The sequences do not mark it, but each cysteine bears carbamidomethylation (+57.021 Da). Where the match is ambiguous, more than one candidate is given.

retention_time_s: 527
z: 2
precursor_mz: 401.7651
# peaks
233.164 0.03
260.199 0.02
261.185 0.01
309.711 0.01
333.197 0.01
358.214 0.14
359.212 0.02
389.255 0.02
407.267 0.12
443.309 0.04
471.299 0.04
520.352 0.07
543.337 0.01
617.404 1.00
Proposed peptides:
* GKPIFIK 99%
Calculated mass: 801.5113 Da
Precursor error: +5.5 ppm
Share of listed intensity explained: 93%
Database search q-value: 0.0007
Neutral mass: 801.516 Da
Order taken from the database: G1-K2, I6-K7
Fragment assignments: 260.199 y2, 358.214 int PIF, 389.255 y3-H2O, 407.267 y3, 471.299 int PIFI, 520.352 y4, 543.337 b5, 617.404 y5

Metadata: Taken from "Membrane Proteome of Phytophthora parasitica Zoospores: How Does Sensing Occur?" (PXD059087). Species sampled: Phytophthora nicotianae. Recorded for this sample: material: zoospore flagella membrane fraction; time: zoospore stage; medium: V8 liquid medium, then 2% water agar for 7 days, zoospores released in water; extract: membrane-enriched (Mem-PER), SDS-PAGE gel band in-gel tryptic digest. The peptides result from digestion with trypsin. Data were collected on timsTOF Pro.